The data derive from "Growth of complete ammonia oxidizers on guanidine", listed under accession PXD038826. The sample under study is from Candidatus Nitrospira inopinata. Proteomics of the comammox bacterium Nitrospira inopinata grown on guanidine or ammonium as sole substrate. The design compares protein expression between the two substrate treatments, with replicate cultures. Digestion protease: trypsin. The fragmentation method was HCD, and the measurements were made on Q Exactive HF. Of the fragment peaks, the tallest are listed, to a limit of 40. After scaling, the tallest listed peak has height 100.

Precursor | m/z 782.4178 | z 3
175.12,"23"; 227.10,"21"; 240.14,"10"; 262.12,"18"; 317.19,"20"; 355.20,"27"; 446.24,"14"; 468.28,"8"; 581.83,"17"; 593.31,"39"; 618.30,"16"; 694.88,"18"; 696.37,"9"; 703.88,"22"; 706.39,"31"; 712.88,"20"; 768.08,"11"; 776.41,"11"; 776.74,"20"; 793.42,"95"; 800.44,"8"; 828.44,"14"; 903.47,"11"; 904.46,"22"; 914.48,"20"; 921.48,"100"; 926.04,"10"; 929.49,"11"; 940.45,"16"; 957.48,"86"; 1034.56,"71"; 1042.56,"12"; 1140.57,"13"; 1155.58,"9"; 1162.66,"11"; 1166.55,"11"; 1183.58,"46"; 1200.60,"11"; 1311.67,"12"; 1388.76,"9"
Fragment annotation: y1 = 175.12 | EP internal = 227.10 | b2 = 262.12 | y3 = 317.19 | PEK internal = 355.20 | y4 = 446.24 | PEKL internal = 468.28 | y10^2 = 581.83 | y5 = 593.31 | b5 = 618.30 | y12^2 = 694.88 | b12-18^2 = 703.88 | y6 = 706.39 | b12^2 = 712.88 | precursor-18^3 = 776.41 | precursor-17^3 = 776.74 | y7 = 793.42 | a7 = 800.44 | b7 = 828.44 | y8-18 = 903.47 | y8-17 = 904.46 | y8 = 921.48 | a8 = 929.49 | b8-17 = 940.45 | b8 = 957.48 | y9 = 1034.56 | y18^2 = 1042.56 | a10 = 1155.58 | y10 = 1162.66 | b10-17 = 1166.55 | b10 = 1183.58 | b11 = 1311.67 | y12 = 1388.76
Candidates:
1. (carb)-AFAERPIEPEKLQSLFEAAR (confidence 0.85)
Formula: C105H165N29O32 | Cleavages seen: 13 of 19 | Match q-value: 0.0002 | Taxon: Candidatus Nitrospira | Neutral mass: 2344.232 Da